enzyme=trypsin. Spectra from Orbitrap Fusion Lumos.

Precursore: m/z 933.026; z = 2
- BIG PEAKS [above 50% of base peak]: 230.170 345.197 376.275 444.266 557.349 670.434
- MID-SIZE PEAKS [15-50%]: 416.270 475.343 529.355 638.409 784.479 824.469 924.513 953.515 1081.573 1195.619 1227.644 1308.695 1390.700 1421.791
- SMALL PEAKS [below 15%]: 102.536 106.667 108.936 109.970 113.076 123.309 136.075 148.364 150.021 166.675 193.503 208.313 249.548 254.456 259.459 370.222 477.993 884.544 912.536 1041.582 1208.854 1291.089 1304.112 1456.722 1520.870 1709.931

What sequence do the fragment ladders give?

A precursor at m/z 933.026 with charge 2+ means a neutral mass of 1864.037 Da.

Starting from water plus a proton (19.018), the y series reads from the C-terminus:
y1 376.275: +357.257 = K(+229.16)
y2 475.343: +99.068 = V
y3 638.409: +163.066 = Y
y ion 824.469: +186.060 = a gap that fits W, or A + D, or E + G (order open)
y ion 953.515: +129.046 = E
y ion 1081.573: +128.058 = Q
y ion 1195.619: +114.046 = N
y ion 1308.695: +113.076 = L/I
y ion 1421.791: +113.096 = L/I
y ion 1520.870: +99.079 = V
Remaining mass between the last y ion and MH+: 344.17 = D with the terminal +229.16

Starting from a proton (1.007), the b series reads from the N-terminus:
b1 345.197: +344.190 = D with the terminal +229.16
b2 444.266: +99.069 = V
b3 557.349: +113.083 = L/I
b4 670.434: +113.085 = L/I
b5 784.479: +114.045 = N
b6 912.536: +128.057 = Q
b7 1041.582: +129.046 = E
b ion 1227.644: +186.062 = a gap that fits W, or A + D, or E + G (order open)
b ion 1390.700: +163.056 = Y
Remaining mass between the last b ion and MH+ - H2O: 456.33 = a gap that fits K(+229.16) + V (order open)

That gives [+229.1629]-DVLLNQE<186.062>YVK[+229.1629]; these steps do not settle the rest. Any L could be I.

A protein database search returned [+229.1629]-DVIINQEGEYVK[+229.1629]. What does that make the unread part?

GE weighs 186.064, for the gap of 186.062.
Calculated mass 1864.035 Da; observed 1864.037 Da.

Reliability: almost certain
Fragment ions:
y1+ 376.275
y2+ 475.343
y3+ 638.409
y5+ 824.469
y6+ 953.515
y7+ 1081.573
y8+ 1195.619
y9+ 1308.695
y10+ 1421.791
y11+ 1520.870
b1+ 345.197
b2+ 444.266
b3+ 557.349
b4+ 670.434
b5+ 784.479
b6+ 912.536
b7+ 1041.582
b9+ 1227.644
b10+ 1390.700
a2+ 416.270
a3+ 529.355
a6+ 884.544
p-NH3++ 924.513
imm. Y 136.075
cleaved tag 230.170